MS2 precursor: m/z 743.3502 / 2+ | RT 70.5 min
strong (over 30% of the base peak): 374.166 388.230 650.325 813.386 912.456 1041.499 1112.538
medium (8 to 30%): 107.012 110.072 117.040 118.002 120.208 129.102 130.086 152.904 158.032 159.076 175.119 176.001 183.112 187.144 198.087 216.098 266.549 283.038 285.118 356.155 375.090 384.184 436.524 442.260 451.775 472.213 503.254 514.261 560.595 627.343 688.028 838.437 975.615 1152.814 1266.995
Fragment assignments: b(2) 159.08; y(1) 175.12; int(NT-H2O) 198.09; int(NT) 216.10; b(4)-H2O 356.16; b(4) 374.17; y(3) 388.23; y(4) 503.25; y(5) 650.33; y(6) 813.39; y(7) 912.46; y(8) 1041.50; y(9) 1112.54
Best match: ASNTAEVYFDNVR
Confidence: 99%
Molecular formula: C64H96N18O23 | Calculated monoisotopic mass: 1484.6896 Da | Precursor mass error: -2.5 ppm | Share of listed intensity explained: 57% | Bond coverage: 9 of 12 | Protein match: Very long-chain specific acyl-CoA dehydrogenase, mitochondrial (ACADVL, A0A671WET0) | Organism: Sparus aurata | Residues the ladder does not order: A1-S2, N3-T4, N11-V12

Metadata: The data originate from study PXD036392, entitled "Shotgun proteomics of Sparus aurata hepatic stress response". The material is from Sparus aurata. Liver proteins extracted in urea/thiourea/CHAPS, cleaned up, SP3 digestion with Trypsin/LysC; 500 ng peptides on nanoLC (50 cm C18 EASY-Spray) coupled to Q Exactive, positive-mode DDA top-10 HCD, label-free. The sample: material: liver; trial: overcrowding; time: 54 days. The digesting enzyme was trypsin. Which instrument? Q Exactive.